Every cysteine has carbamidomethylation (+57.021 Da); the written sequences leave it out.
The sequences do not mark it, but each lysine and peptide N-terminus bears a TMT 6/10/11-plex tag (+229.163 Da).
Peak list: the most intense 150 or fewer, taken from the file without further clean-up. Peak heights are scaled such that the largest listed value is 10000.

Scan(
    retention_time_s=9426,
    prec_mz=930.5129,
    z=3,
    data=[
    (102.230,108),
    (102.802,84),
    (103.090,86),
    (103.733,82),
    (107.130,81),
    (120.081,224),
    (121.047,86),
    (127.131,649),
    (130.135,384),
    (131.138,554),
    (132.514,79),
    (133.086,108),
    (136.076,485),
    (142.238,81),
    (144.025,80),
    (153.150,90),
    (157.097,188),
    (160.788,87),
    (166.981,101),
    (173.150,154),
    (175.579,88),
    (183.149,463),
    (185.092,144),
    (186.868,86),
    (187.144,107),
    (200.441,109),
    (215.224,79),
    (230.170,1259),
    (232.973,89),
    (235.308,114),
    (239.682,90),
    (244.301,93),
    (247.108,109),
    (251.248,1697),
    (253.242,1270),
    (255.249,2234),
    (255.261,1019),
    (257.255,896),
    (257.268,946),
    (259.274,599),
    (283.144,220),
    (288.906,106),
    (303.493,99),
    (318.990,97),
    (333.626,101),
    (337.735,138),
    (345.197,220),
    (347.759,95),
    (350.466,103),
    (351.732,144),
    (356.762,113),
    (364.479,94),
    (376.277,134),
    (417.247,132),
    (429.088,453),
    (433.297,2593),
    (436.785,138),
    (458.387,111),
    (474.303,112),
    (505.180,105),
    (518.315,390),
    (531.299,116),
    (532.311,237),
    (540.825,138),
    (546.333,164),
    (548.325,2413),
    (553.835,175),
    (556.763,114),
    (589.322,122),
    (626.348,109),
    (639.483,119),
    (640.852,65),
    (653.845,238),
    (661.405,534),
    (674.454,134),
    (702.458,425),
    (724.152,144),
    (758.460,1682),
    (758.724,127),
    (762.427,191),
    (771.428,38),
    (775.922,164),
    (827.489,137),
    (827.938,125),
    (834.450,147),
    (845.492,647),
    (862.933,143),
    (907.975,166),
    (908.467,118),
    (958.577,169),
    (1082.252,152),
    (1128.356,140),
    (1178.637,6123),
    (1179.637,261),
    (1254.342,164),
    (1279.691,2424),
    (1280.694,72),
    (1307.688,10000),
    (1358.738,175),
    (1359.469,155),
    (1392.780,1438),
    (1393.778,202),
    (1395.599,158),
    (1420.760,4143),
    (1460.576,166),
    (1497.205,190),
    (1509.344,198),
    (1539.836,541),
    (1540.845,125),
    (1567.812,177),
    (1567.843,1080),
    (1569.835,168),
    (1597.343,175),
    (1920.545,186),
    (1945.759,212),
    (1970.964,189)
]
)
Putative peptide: DKPTYDEIFYTLSPIN[Deamidated]GK
Conf.: 99%
Mods: deamidation on N16
Precursor error: +0.9 ppm
Backbone bonds with an ion: 14 of 17
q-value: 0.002
Protein match: EH domain-containing protein 1 (A0A3Q2CW28)
Location: 439-456
Taxon: Cyprinodon variegatus
Neutral mass: 2788.517 Da
Stretches of unproven order: P3-Y5, Y10-T11
Explained peaks: 120.08 is F immonium; 127.13 is tag reporter; 130.14 is tag reporter; 131.14 is tag reporter; 136.08 is Y immonium; 157.10 is int(SP-28); 185.09 is int(SP); 230.17 is cleaved tag; 345.20 is b1; 351.73 is b2(2+); 376.28 is y1; 433.30 is y2; 531.30 is y3-17; 532.31 is b5(2+); 548.33 is y3; 661.41 is y4; 674.45 is a2; 702.46 is b2; 758.46 is y5; 827.49 is y6-18; 845.49 is y6; 907.98 is b11-17(2+); 958.58 is y7; 1178.64 is b6; 1179.64 is b6+i; 1279.69 is a7; 1280.69 is a7+i; 1307.69 is b7; 1392.78 is a8; 1393.78 is a8+i; 1420.76 is b8; 1539.84 is a9; 1540.85 is a9+i; 1567.84 is b9

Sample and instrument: The analysed material came from Cyprinodon variegatus. Sample conditions: run type: fraction series; material: liver; sex: male; TMT mix: 5 ethinyl estradiol 100 ng/L pools and 5 solvent control (DMSO) pools; time: 7 days exposure. Protease used: trypsin. The instrument used was LTQ Orbitrap Elite.